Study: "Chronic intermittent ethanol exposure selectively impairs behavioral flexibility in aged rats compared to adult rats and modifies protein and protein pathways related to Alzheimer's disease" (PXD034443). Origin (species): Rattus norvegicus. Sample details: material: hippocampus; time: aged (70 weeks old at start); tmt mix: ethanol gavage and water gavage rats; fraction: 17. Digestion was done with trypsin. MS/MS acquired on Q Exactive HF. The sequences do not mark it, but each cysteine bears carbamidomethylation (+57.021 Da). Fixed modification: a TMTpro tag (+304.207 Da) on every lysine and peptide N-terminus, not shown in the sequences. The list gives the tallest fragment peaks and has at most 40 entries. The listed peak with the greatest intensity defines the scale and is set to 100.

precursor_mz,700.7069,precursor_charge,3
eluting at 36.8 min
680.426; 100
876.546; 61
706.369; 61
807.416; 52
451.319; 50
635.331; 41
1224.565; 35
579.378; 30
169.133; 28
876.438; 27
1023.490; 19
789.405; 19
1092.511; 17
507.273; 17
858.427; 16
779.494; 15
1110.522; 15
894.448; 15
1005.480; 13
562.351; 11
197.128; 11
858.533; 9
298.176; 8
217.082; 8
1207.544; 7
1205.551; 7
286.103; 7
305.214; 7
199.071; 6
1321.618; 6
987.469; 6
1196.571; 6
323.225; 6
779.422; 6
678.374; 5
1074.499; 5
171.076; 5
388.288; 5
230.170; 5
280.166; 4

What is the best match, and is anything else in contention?
SDQATSESNPVTQK, probability 0.99

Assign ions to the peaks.
451.319 (y1), 579.378 (y2), 680.426 (y3), 779.494 (y4), 876.546 (y5), 507.273 (b2), 635.331 (b3), 706.369 (b4), 807.416 (b5), 894.448 (b6), 1023.490 (b7), 1110.522 (b8), 1224.565 (b9), 1321.618 (b10), 562.351 (y2-NH3), 858.533 (y5-H2O), 789.405 (b5-H2O), 876.438 (b6-H2O), 1005.480 (b7-H2O), 1092.511 (b8-H2O), 1207.544 (b9-NH3), 678.374 (a4), 779.422 (a5), 1196.571 (a9), 169.133 (int PV-CO), 197.128 (int PV), 199.071 (int SE-H2O), 217.082 (int SE), 280.166 (int PVT-H2O), 298.176 (int PVT), 305.214 (tag ion)

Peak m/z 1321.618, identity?
m/z: 1321.618 | Ion: b10 | Description: the first 10 residues (SDQATSESNP), charge 1+